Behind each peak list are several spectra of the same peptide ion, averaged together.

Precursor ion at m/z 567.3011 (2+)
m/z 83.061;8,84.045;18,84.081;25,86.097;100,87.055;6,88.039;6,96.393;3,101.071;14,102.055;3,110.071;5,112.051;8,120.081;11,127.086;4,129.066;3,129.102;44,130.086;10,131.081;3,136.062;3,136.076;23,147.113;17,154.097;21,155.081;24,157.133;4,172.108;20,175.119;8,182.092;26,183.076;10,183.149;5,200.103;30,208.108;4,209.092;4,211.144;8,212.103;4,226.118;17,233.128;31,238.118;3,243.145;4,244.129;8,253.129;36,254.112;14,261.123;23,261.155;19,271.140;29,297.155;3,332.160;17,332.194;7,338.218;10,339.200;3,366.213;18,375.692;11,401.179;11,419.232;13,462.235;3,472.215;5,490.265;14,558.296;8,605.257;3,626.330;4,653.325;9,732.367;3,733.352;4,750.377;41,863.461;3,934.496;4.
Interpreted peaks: 86.097 immonium L/I, 129.102 y1-H2O+, 750.377 y7+, 253.129 b3-H2O+, 233.128 internal PY-CO, 200.103 b2+, 271.140 b3+, 182.092 b2-H2O+, 84.081 immonium K-NH3, 261.123 internal PY, 136.076 immonium Y, 172.108 a2+, 261.155 y2+, 366.213 b4-H2O+, 84.045 immonium Q-NH3, 332.160 internal PYA, 147.113 y1+, 490.265 y5+, 254.112 b3-NH3+, 101.071 a1+, 375.692 y7++, 130.086 y1-NH3+, 183.076 b2-NH3+, 653.325 y6+, 244.129 y2-NH3+, 211.144 internal LP, 558.296 p-H2O++, 332.194 y3+, 87.055 immonium N, 183.149 internal LP-CO, 934.496 y9+, 243.145 a3+, 626.330 b6-H2O+, 733.352 y7-NH3+, 863.461 y8+, 732.367 y7-H2O+
Peptide candidates:
* QAALPYASANK (confidence 99%)
Mods: none | Theoretical neutral mass: 1132.5877 Da | Matched intensity: 77% | Bonds covered: 8 of 10 | Residues the ladder does not order: Q1-A2, A7-S8

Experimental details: Sample organism: Escherichia coli. Ions fragmented via HCD.